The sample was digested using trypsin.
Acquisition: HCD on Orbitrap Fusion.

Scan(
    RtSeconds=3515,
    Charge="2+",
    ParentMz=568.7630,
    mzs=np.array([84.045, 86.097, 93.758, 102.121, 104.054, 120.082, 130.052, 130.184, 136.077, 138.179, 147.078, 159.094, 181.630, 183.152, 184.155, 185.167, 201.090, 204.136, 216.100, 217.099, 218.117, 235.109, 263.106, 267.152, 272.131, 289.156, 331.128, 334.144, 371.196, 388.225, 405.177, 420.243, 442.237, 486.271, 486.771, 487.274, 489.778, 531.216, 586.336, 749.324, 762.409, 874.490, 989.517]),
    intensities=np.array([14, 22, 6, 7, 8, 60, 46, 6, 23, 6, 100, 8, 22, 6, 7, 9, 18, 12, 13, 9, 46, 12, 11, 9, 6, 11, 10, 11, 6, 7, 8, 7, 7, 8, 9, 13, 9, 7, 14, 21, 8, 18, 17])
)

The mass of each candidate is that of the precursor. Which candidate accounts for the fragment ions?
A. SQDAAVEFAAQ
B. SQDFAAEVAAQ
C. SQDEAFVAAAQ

SQDFAAEVAAQ, labeled B. Match counts for b and y ions: 5 for A, 7 for B and 5 for C.

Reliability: very strong
Annotated peaks:
- y1, 147.078
- y2, 218.117
- y3, 289.156
- y4, 388.225
- b2, 216.100
- b3, 331.128
- b7, 749.324
- y1-NH3, 130.052
- y2-NH3, 201.090
- y3-NH3, 272.131
- y4-NH3, 371.196
- b5-H2O, 531.216
- DF internal, 263.106
- DFA internal, 334.144
- imm(E-H2O), 84.045
- imm(F), 120.082